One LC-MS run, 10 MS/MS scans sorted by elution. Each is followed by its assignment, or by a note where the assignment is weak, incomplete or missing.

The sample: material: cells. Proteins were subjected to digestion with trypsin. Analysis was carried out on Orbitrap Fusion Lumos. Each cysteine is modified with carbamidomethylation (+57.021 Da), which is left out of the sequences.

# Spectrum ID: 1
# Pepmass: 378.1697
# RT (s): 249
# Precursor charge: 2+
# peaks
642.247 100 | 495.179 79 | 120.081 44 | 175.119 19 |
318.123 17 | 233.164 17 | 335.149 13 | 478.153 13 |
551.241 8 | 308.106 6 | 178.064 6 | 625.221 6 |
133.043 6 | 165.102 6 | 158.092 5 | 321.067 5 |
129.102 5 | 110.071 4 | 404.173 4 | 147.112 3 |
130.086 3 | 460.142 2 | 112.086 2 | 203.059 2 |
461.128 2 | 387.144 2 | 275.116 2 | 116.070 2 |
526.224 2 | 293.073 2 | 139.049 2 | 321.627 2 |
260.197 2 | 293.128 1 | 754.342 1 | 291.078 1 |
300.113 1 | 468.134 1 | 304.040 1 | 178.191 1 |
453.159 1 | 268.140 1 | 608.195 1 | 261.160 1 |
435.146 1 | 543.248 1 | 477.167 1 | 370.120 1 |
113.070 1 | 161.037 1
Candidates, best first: unidentified

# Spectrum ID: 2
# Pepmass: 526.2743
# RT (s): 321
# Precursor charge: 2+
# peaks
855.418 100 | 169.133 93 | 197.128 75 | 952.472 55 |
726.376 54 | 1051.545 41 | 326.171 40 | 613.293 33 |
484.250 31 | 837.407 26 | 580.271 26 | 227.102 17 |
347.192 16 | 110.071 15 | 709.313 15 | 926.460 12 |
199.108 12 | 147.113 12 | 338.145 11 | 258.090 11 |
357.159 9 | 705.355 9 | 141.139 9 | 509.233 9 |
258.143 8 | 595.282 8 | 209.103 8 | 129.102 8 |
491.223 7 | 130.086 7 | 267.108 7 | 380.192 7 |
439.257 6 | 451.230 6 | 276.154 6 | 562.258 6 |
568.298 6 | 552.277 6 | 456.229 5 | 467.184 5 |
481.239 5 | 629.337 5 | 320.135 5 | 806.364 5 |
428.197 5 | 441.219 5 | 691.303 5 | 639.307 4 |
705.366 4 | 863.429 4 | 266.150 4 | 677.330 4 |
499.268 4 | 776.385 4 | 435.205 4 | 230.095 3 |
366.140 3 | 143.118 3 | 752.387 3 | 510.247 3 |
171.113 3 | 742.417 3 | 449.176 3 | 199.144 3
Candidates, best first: no peptide assigned

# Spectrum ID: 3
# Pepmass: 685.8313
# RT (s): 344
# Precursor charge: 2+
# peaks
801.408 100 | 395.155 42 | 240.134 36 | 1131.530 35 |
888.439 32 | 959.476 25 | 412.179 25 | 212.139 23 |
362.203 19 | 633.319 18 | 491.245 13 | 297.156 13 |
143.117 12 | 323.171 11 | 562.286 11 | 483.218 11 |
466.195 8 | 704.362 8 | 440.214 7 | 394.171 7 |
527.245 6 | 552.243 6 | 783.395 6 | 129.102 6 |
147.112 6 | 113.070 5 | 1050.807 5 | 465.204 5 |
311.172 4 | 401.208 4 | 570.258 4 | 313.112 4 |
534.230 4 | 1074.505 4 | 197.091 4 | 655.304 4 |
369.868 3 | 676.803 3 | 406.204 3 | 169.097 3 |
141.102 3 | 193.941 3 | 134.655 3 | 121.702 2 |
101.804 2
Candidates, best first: unidentified

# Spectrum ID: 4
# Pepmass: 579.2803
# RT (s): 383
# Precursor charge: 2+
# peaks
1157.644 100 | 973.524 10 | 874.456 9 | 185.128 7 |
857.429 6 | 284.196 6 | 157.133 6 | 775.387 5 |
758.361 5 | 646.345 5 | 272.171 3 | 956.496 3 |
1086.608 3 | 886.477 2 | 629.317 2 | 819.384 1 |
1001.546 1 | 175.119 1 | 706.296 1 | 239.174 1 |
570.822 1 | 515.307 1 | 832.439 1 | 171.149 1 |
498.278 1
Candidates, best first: none found

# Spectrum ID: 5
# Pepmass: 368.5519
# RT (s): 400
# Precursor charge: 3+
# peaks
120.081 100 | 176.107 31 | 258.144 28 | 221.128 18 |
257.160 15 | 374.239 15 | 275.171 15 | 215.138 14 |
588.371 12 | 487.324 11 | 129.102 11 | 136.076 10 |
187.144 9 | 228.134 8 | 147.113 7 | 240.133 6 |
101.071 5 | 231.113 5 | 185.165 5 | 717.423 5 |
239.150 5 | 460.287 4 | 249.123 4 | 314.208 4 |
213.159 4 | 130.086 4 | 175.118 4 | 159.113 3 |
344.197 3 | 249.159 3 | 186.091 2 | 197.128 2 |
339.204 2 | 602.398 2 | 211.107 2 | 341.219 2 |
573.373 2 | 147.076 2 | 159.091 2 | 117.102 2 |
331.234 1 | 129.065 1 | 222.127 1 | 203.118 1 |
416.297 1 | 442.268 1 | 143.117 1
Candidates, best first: no reliable match

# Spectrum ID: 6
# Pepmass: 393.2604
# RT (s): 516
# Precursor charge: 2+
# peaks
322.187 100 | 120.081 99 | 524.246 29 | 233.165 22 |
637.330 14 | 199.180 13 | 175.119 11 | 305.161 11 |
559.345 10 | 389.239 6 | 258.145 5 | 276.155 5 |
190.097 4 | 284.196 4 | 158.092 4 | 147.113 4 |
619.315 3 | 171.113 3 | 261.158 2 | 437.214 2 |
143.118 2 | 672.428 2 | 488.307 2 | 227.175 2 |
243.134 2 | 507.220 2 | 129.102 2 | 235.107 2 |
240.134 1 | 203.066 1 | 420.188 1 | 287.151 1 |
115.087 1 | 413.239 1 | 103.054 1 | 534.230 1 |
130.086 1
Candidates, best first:
- LIAVLEK | 0.80
- LLAVLEK | 0.10
I/L variants: identical fragment masses.
Interpreted peaks (top candidate): 129.102 [y1-18]; 130.086 [y1-17]; 147.113 [y1]; 199.180 [a2]; 227.175 [b2]; 258.145 [y2-18]; 276.155 [y2]; 389.239 [y3]; 488.307 [y4]; 559.345 [y5]; 672.428 [y6]

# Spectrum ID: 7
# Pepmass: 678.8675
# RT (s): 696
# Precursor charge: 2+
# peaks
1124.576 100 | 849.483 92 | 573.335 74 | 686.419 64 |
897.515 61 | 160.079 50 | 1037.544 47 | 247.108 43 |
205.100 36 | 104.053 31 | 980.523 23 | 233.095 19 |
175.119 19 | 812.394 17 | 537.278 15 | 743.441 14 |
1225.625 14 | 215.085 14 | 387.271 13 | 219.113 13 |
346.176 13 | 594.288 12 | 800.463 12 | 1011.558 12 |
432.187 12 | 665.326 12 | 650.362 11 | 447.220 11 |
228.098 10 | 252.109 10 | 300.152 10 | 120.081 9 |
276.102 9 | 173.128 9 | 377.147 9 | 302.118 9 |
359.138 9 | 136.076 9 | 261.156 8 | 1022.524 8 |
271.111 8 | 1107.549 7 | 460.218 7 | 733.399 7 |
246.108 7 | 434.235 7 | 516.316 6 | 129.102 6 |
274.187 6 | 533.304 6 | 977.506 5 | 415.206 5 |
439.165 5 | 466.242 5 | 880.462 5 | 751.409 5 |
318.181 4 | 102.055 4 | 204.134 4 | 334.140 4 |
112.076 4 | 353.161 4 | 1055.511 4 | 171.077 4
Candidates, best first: unassigned

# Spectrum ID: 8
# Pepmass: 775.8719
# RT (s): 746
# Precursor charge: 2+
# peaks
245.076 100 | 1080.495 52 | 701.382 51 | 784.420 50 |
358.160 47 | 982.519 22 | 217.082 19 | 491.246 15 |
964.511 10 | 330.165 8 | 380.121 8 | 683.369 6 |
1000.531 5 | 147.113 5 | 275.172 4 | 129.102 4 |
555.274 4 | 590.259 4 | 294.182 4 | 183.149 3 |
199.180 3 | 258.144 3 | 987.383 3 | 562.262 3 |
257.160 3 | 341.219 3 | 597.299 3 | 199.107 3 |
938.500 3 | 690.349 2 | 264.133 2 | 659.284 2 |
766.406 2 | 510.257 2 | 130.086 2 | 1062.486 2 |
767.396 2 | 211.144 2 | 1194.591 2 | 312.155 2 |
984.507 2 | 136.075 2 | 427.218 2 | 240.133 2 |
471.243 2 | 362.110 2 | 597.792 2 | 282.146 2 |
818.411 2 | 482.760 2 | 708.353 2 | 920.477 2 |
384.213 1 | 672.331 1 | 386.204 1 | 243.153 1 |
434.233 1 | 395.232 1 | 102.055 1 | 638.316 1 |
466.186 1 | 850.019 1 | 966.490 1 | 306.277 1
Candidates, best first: no peptide assigned

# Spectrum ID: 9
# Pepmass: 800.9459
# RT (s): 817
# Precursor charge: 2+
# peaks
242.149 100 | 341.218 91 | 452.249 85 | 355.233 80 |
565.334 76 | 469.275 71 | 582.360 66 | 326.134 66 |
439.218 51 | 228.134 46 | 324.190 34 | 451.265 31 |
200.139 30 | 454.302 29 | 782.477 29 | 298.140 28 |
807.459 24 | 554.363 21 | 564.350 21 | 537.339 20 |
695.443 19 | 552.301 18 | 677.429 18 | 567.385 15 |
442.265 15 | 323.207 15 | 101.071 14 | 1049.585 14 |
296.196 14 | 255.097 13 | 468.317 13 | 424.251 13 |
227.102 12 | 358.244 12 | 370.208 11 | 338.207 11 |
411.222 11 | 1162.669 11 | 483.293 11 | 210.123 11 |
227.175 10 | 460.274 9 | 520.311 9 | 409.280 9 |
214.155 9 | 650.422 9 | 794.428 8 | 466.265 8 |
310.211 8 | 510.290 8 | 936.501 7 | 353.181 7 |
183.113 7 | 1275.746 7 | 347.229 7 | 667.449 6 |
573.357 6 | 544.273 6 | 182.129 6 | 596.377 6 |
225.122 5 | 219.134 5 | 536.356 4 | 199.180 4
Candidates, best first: none found

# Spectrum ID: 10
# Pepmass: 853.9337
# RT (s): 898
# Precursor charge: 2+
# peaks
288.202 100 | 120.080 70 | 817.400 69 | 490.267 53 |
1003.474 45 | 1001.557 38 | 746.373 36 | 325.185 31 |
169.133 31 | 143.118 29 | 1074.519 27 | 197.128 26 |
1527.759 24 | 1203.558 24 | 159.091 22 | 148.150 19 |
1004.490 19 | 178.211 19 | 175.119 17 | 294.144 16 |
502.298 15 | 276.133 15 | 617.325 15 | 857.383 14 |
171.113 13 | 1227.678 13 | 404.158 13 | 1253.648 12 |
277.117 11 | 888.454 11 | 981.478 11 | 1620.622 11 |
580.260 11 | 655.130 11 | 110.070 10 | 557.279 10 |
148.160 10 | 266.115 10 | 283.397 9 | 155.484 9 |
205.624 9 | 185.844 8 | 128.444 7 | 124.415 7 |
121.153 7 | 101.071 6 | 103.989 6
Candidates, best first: unassigned